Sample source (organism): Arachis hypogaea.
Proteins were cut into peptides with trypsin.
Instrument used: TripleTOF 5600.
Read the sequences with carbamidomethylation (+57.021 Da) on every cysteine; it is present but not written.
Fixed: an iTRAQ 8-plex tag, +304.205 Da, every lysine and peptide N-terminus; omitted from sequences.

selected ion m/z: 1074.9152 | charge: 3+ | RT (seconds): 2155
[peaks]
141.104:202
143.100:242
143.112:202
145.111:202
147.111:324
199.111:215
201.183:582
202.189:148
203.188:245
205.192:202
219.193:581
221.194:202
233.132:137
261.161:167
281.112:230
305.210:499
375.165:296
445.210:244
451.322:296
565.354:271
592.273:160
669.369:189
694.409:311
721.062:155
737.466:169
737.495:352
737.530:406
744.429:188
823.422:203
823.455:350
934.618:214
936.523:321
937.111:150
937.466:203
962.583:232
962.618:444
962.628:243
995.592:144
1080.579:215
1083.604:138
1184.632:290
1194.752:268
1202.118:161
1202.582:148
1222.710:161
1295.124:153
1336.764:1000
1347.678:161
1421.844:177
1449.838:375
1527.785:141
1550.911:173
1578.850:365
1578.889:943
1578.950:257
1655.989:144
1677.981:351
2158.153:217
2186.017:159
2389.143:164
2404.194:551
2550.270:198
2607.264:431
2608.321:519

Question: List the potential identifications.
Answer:
#1 KGPAPYNLEVPTYTFLEENK 0.99

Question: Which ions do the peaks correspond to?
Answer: [(1336.764, "b7"), (1578.889, "b9"), (1677.981, "b10"), (823.455, "y4"), (936.523, "y5"), (694.409, "y3"), (451.322, "y1"), (375.165, "int PYN"), (1184.632, "y7"), (565.354, "y2"), (962.628, "b4"), (1550.911, "a9"), (1527.785, "y10-H2O"), (1083.604, "y6")]

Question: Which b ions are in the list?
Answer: b4, b7, b9 and b10.

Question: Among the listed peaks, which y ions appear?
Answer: y1, y2, y3, y4, y5, y6 and y7.

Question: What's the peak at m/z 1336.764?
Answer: m/z 1336.764 is b7: the first 7 residues (KGPAPYN), charge 1+.

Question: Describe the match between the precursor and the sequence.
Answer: The calculated m/z equals 1074.9320; accordingly, the error equals -15.6 ppm.